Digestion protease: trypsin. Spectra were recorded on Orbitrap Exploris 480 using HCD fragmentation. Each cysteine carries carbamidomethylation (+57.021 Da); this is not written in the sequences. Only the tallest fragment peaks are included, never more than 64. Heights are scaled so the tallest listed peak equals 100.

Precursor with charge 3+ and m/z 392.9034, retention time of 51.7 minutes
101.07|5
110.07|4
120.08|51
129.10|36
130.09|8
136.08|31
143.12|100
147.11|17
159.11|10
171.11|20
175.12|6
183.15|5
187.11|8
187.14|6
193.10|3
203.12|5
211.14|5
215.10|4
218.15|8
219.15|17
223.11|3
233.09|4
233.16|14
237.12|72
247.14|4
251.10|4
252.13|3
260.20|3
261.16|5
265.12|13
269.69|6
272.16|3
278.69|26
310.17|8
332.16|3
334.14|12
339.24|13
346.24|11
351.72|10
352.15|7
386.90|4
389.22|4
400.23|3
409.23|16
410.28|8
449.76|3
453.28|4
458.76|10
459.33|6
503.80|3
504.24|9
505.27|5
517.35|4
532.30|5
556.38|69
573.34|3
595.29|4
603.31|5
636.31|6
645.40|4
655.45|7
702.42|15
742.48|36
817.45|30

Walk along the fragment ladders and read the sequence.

Precursor: m/z 392.9034; charge: 3+; neutral mass: 1175.688 Da.

Starting from water plus a proton (19.018), the y series reads from the C-terminus:
y1 147.11: +128.09 = K
y2 218.15: +71.04 = A
y3 346.24: +128.09 = K
y4 459.33: +113.09 = L/I
y5 556.38: +97.05 = P
y6 655.45: +99.07 = V
y7 742.48: +87.03 = S
Gap between the last y ion and the whole peptide (MH+): 434.22 = a stretch of undetermined residues

b series | from N-terminus | start H+ (1.007):
b2 171.11: +170.10 = a gap that may be A + V, or G + L/I (this step gives no order)
b3 272.16: +101.05 = T

From b 272.16, y 742.48 and the neutral mass: 163.06 = Y

Partial sequence: {170.10}TYSVPLKAK. I and L are not distinguished.

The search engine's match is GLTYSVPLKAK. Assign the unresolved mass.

170.10: GL, 170.106 by calculation
Its calculated mass is 1175.691 Da, and the precursor gives 1175.688.

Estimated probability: 99%
Peak labels:
| m/z | ion |
|---|---|
| 129.10 | y1-H2O |
| 130.09 | y1-NH3 |
| 136.08 | immonium Y |
| 143.12 | a2 |
| 147.11 | y1 |
| 159.11 | internal SV-CO |
| 171.11 | b2 |
| 183.15 | internal PL-CO |
| 187.11 | internal SV |
| 211.14 | internal PL |
| 218.15 | y2 |
| 223.11 | internal YS-CO |
| 233.09 | internal YS-H2O |
| 237.12 | internal TY-CO |
| 251.10 | internal YS |
| 265.12 | internal TY |
| 272.16 | b3 |
| 278.69 | y5(2+) |
| 334.14 | internal TYS-H2O |
| 339.24 | internal PLK |
| 346.24 | y3 |
| 352.15 | internal TYS |
| 386.90 | p-H2O(3+) |
| 410.28 | internal PLKA |
| 459.33 | y4 |
| 503.80 | y9(2+) |
| 504.24 | b5-H2O |
| 556.38 | y5 |
| 603.31 | b6-H2O |
| 655.45 | y6 |
| 742.48 | y7 |
Probable co-eluting peptide: IFVDGGATLKR [z=3] - y1 175.12, b2 261.16, y4 517.35, y6 645.40, y7 702.42, y8 817.45